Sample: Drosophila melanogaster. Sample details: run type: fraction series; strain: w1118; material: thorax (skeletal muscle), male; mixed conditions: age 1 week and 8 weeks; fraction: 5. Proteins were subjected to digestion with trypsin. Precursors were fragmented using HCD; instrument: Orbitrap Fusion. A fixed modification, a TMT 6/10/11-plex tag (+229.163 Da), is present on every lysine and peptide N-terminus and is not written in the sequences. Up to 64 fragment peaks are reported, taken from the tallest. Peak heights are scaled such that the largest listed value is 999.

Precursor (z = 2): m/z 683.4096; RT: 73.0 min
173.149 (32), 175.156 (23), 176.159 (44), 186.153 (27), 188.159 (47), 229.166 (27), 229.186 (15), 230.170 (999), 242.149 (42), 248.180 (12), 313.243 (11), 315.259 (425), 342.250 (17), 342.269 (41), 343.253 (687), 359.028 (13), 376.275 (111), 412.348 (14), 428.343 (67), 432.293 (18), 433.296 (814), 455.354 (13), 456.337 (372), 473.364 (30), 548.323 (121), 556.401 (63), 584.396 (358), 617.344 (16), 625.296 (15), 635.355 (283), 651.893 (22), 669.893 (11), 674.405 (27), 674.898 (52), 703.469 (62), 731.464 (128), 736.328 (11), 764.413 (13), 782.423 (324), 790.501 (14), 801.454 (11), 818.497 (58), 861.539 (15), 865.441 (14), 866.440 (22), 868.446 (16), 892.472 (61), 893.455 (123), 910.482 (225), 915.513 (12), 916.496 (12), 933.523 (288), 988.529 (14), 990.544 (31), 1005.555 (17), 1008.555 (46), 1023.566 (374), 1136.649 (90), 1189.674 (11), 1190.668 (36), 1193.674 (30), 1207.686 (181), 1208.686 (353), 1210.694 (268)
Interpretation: IIQFSDGK
Chance of being right: 0.99
Modified residues: only the fixed ones | Chemical formula: C57[13C]8H106N12[15N]2O17 | Mass error: -1.7 ppm | Intensity explained: 80% | Backbone bonds with an ion: 7 of 7 | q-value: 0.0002
Interpreted peaks:
ion	m/z
whole tag	230.17
internal IQ	242.15
a1	315.26
b1	343.25
y1	376.28
a2	428.34
y2	433.30
b2	456.34
y3	548.32
a3	556.40
b3	584.40
y4-H2O	617.34
y4	635.36
precursor-H2O^2	674.41
precursor-NH3^2	674.90
a4	703.47
b4	731.46
y5-H2O	764.41
y5	782.42
a5	790.50
b5	818.50
y6-H2O	892.47
y6-NH3	893.46
y6	910.48
b6-H2O	915.51
b6-NH3	916.50
b6	933.52
b7	990.54
y7-H2O	1005.56
y7	1023.57